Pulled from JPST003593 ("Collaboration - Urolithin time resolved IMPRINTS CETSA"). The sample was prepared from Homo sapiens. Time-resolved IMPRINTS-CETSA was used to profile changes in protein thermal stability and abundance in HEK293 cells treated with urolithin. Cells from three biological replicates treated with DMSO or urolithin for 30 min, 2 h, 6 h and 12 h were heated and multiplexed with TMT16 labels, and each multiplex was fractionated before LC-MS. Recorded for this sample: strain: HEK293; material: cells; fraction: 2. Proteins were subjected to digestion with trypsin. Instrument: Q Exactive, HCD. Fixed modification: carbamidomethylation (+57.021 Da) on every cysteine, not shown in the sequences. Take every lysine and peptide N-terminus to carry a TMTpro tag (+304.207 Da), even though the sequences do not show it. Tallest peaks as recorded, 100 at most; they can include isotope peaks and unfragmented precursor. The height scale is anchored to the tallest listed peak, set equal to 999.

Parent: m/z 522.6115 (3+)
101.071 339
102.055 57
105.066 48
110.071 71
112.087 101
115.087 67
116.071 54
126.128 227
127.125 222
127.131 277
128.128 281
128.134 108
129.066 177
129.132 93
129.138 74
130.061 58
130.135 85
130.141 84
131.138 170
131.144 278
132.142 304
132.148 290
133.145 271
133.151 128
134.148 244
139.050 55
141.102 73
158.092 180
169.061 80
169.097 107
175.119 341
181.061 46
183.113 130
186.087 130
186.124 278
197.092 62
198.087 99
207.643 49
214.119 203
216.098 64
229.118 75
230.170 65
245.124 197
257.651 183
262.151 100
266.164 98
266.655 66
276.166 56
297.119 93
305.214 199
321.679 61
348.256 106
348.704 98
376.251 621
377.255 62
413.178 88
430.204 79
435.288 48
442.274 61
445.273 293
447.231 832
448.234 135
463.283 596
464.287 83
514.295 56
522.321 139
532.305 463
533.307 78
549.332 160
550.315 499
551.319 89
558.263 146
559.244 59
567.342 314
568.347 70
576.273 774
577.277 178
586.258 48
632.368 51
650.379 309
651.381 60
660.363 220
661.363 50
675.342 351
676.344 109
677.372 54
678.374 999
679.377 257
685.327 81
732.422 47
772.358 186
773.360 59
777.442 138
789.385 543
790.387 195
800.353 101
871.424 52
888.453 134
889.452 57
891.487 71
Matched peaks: Q immonium = 101.071, E immonium = 102.055, R-NH3 immonium = 112.087, reporter = 126.128, reporter = 127.125, reporter = 127.131, reporter = 128.128, reporter = 128.134, reporter = 129.132, reporter = 129.138, reporter = 130.135, reporter = 130.141, reporter = 131.138, reporter = 131.144, reporter = 132.142, reporter = 132.148, reporter = 133.145, reporter = 133.151, reporter = 134.148, y1-NH3 = 158.092, y1 = 175.119, internal GQ = 186.087, internal VN-CO = 186.124, internal SQ-H2O = 198.087, internal VN = 214.119, internal SQ = 216.098, internal VE = 229.118, y2-NH3 = 245.124, y2 = 262.151, intact tag = 305.214, a1 = 348.256, b1 = 376.251, b1 iso1 = 377.255, y4-NH3 = 430.204, a2 = 435.288, b2-H2O = 445.273, y4 = 447.231, y4 iso1 = 448.234, b2 = 463.283, b2 iso1 = 464.287, b3-H2O = 532.305, b3-H2O iso1 = 533.307, b3 = 550.315, b3 iso1 = 551.319, y5-H2O = 558.263, y5-NH3 = 559.244, y5 = 576.273, y5 iso1 = 577.277, a4 = 650.379, a4 iso1 = 651.381, b4-H2O = 660.363, b4-H2O iso1 = 661.363, y6 = 675.342, y6 iso1 = 676.344, b4 = 678.374, b4 iso1 = 679.377, y7-NH3 = 772.358, y7-NH3 iso1 = 773.360, b5 = 777.442, y7 = 789.385, y7 iso1 = 790.387, y8-NH3 = 871.424, y8 = 888.453, y8 iso1 = 889.452, b6 = 891.487
Putative peptide: ASSQVNVEGQSR
Probability: 0.99
Modifications: only the fixed ones
Elemental formula: C57[13C]7H109N19[15N]2O24
Theoretical neutral mass: 1564.8130 Da
Precursor mass error: -0.2 ppm
Intensity explained: 82%
Cleavages seen: 10 of 11
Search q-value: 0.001
Organism: Homo sapiens
Precursor neutral mass: 1564.813 Da